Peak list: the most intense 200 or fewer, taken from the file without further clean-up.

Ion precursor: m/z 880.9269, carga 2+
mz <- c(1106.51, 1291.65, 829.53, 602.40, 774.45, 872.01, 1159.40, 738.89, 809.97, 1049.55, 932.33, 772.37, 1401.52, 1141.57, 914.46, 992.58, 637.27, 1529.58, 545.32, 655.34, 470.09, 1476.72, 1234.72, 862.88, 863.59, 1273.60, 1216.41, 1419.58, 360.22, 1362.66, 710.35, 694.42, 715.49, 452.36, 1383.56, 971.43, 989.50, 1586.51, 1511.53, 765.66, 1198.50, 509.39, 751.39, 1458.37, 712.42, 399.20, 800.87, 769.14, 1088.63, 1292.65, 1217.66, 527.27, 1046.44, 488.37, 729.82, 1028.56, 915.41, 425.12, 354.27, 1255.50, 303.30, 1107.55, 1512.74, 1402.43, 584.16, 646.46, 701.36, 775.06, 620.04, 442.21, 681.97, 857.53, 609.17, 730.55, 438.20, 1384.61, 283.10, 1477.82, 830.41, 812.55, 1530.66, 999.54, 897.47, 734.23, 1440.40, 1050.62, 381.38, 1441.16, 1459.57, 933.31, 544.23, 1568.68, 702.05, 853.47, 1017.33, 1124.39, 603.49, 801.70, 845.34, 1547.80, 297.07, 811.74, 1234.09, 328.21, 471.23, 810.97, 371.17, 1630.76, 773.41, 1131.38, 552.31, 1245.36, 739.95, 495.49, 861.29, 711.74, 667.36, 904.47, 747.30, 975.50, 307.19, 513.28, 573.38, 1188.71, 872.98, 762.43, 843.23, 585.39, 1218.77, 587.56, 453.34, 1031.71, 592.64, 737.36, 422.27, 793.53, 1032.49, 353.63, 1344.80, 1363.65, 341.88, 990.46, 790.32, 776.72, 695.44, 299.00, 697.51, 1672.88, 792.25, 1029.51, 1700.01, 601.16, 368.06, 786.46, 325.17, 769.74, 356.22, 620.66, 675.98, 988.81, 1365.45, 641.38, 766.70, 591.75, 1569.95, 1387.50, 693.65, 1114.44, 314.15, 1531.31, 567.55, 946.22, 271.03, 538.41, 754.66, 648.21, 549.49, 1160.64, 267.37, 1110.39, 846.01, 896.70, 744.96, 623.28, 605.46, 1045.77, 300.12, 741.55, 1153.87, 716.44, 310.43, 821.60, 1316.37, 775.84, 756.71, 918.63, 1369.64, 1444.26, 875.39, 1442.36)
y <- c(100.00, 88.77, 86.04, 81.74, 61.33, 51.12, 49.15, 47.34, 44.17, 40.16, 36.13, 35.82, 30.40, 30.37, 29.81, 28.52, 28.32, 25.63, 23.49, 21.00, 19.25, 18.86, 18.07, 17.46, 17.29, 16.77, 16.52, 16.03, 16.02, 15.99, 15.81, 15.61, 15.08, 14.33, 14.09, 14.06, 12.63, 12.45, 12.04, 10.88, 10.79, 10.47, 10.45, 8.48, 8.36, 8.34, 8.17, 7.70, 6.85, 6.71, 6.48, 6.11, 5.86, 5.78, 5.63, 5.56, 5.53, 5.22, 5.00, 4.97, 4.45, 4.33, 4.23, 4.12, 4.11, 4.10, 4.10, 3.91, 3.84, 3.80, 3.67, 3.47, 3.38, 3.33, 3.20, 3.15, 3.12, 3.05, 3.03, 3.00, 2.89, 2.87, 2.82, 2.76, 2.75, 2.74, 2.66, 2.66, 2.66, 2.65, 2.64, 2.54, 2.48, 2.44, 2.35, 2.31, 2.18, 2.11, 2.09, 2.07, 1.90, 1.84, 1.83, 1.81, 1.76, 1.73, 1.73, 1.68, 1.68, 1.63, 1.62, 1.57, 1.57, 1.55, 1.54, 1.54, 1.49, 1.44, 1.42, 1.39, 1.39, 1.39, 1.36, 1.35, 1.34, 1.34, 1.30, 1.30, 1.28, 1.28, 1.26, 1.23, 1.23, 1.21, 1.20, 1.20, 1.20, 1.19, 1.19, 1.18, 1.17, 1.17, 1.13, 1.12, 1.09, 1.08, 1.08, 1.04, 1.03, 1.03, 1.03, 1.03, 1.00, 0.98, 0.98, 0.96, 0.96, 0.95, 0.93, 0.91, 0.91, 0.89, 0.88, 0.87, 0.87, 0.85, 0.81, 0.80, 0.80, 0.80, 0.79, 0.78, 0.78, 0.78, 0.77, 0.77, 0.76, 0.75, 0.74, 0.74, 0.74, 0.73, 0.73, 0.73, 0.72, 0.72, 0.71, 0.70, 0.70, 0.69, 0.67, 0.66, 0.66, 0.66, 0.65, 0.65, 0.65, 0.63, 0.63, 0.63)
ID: AAAAGGAGQGGYGGLGGQGAGR
Reliability: very strong, 99%
Alternatives: n/a
Theoretical neutral mass: 1759.8350 Da | Precursor neutral mass: 1759.839 Da | Peptide ends: one end was not made by the enzyme
Ion assignments: y3 = 303.30 | y4 = 360.22 | b6-H2O = 381.38 | b6 = 399.20 | a7 = 442.21 | b7-H2O = 452.36 | b7-H2O isotope = 453.34 | b7 = 470.09 | b7 isotope = 471.23 | y5 = 488.37 | b8-H2O = 509.39 | y6 = 545.32 | y7 = 602.40 | y7 isotope = 603.49 | b9-H2O = 637.27 | y15^2 = 646.46 | b9 = 655.34 | y16^2 = 681.97 | b10-H2O = 694.42 | b10-H2O isotope = 695.44 | y17^2 = 710.35 | b10 = 712.42 | y8 = 715.49 | y8 isotope = 716.44 | y18^2 = 738.89 | b11-H2O = 751.39 | y9 = 772.37 | y9 isotope = 773.41 | y19^2 = 774.45 | y20^2 = 809.97 | y10-NH3 = 812.55 | y10 = 829.53 | y10 isotope = 830.41 | precursor-H2O^2 = 872.01 | b12-H2O = 914.46 | b12 = 932.33 | b12 isotope = 933.31 | b13-H2O = 971.43 | b13 = 989.50 | b13 isotope = 990.46 | y11 = 992.58 | b14-H2O = 1028.56 | b14 = 1046.44 | y12 = 1049.55 | y12 isotope = 1050.62 | y13-H2O = 1088.63 | y13 = 1106.51 | y13 isotope = 1107.55 | b15-H2O = 1141.57 | b15 = 1159.40 | b16-H2O = 1198.50 | b16 = 1216.41 | y14 = 1234.72 | b17-H2O = 1255.50 | b17 = 1273.60 | y15 = 1291.65 | y15 isotope = 1292.65 | y16 = 1362.66 | y16 isotope = 1363.65 | b18-H2O = 1383.56 | b18 = 1401.52 | b18 isotope = 1402.43 | y17 = 1419.58 | y18 = 1476.72 | y18 isotope = 1477.82 | b20-H2O = 1511.53 | b20 = 1529.58 | y19 = 1547.80 | b21-H2O = 1568.68 | b21 = 1586.51

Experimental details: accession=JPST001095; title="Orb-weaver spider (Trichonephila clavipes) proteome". This sample is of Trichonephila clavipes origin. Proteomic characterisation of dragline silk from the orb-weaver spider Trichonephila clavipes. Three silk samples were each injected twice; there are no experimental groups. Digestion of the proteins employed trypsin. Source instrument: LTQ Orbitrap. Fragments were measured at unit resolution, so match them within 0.5 m/z.